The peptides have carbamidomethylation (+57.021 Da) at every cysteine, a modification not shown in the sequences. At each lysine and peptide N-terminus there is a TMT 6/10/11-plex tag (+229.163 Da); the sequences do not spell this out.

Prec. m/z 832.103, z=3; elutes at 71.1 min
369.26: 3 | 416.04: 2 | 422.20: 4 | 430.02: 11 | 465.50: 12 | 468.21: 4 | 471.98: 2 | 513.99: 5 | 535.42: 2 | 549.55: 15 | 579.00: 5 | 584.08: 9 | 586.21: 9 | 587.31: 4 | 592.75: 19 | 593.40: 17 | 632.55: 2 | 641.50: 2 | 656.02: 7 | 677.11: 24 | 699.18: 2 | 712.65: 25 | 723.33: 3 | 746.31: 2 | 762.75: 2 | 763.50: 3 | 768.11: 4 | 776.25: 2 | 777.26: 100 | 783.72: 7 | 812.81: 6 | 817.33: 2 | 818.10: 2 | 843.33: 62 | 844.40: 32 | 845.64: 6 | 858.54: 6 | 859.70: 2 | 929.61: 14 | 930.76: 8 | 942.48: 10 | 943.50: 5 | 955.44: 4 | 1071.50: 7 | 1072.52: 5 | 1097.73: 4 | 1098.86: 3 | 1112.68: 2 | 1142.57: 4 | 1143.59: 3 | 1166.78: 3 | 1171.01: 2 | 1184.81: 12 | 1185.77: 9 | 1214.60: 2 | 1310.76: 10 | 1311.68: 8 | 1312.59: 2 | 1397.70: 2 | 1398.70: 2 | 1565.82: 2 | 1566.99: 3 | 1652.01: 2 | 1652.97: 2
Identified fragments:
ion	m/z
y5	586.21
y6	746.31
y7	843.33
y7++	422.20
y8	942.48
y9	1071.50
y10	1142.57
y12	1310.76
y12++	656.02
y13	1397.70
y15	1565.82
b4	858.54
b4++	430.02
b5	929.61
b5++	465.50
b6++	513.99
b7	1097.73
b7++	549.55
b8	1184.81
b8++	592.75
b10++	677.11
b11++	712.65
b12++	777.26
b13	1652.01
b8-H2O	1166.78
b12-H2O++	768.11
y7 M+1	844.40
b4 M+1	859.70
b5 M+1	930.76
y8 M+1	943.50
y9 M+1	1072.52
b7 M+1	1098.86
y10 M+1	1143.59
b8 M+1	1185.77
y12 M+1	1311.68
y13 M+1	1398.70
b13 M+1	1652.97
Best match: KAAEAPASPAAEVPCPGCPR - confident
Modified residues: only the fixed ones
Formula: C101[13C]8H178N28[15N]2O32S2
Calculated mass: 2493.2874 Da
Explained intensity: 82%
Bonds covered: 11 of 19
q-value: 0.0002
Taxon: Paratrimastix pyriformis
Order taken from the database: K1-E4, P9-A10, P16-R20

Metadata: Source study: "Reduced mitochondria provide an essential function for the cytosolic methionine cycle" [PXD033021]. Sample origin: Paratrimastix pyriformis. Experimental condition: material: cells; tmt channels: differential centrifugation subcellular fractions (LOPIT). Enzyme used for proteolysis: trypsin. Peptides were fragmented with CID and the spectra were recorded on Orbitrap Fusion. Fragment m/z values are accurate only to about 0.5.